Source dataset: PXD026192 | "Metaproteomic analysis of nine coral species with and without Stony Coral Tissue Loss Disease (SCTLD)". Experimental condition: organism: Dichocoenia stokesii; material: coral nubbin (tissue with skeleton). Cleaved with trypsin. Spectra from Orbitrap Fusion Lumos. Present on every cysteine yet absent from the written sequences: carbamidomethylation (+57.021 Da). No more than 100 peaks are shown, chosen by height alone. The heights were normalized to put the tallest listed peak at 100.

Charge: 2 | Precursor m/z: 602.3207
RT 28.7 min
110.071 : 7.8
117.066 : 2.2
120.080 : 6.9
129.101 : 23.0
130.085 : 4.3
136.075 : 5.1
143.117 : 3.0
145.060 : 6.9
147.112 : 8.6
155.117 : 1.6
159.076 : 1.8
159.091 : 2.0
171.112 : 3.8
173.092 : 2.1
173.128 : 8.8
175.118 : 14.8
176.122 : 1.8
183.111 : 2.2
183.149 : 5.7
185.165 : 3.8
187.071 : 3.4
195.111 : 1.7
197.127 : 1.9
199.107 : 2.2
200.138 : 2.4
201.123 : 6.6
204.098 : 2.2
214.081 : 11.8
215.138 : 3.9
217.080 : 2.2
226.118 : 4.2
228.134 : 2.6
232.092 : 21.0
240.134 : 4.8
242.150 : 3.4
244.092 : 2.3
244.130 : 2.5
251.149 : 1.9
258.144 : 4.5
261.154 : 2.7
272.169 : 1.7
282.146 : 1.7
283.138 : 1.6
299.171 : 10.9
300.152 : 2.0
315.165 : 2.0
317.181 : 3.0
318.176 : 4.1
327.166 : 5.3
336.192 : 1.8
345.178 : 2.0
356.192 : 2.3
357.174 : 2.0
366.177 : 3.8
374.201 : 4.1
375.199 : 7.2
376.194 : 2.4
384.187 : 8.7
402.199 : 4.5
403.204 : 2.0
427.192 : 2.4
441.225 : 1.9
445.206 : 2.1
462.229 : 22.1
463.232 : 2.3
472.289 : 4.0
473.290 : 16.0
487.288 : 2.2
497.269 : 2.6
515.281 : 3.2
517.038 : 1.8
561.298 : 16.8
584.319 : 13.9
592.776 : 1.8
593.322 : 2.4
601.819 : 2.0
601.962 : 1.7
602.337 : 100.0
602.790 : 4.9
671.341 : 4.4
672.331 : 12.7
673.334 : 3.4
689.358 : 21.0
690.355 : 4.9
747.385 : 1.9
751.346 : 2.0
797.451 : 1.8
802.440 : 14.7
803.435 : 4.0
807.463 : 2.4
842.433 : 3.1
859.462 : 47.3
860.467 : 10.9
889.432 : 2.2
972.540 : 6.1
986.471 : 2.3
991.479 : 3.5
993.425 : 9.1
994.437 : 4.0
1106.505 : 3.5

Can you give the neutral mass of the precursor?
The expression (m/z − 1.00728) × 2 evaluates to 1202.627 Da.

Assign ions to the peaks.
117.066 (a2+), 129.101 (y1-H2O+), 130.085 (y1-NH3+), 143.117 (LG-CO internal), 145.060 (b2+), 147.112 (y1+), 171.112 (LG internal), 173.128 (SL-CO internal), 183.111 (SL-H2O internal), 200.138 (QV-CO internal), 201.123 (SL internal), 204.098 (a3+), 214.081 (b3-H2O+), 228.134 (QV internal), 232.092 (b3+), 240.134 (GSL-H2O internal), 242.150 (IQ internal), 244.130 (y2-NH3+), 258.144 (GSL internal), 261.154 (y2+), 299.171 (GIQ internal), 315.165 (QVS internal), 317.181 (a4+), 318.176 (y3+), 327.166 (b4-H2O+), 345.178 (b4+), 374.201 (a5+), 375.199 (y4+), 384.187 (b5-H2O+), 402.199 (b5+), 403.204 (b5+ M+1), 445.206 (y5-NH3+), 462.229 (y5+), 463.232 (y5+ M+1), 487.288 (a6+), 497.269 (b6-H2O+), 515.281 (b6+), 561.298 (y6+), 593.322 (p-H2O++), 671.341 (y7-H2O+), 672.331 (y7-NH3+), 673.334 (y7-NH3+ M+1), 689.358 (y7+), 690.355 (y7+ M+1), 802.440 (y8+), 842.433 (y9-NH3+), 859.462 (y9+), 860.467 (y9+ M+1), 972.540 (y10+)

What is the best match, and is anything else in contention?
SGSLGIQVSGGNK
Estimated probability: 99%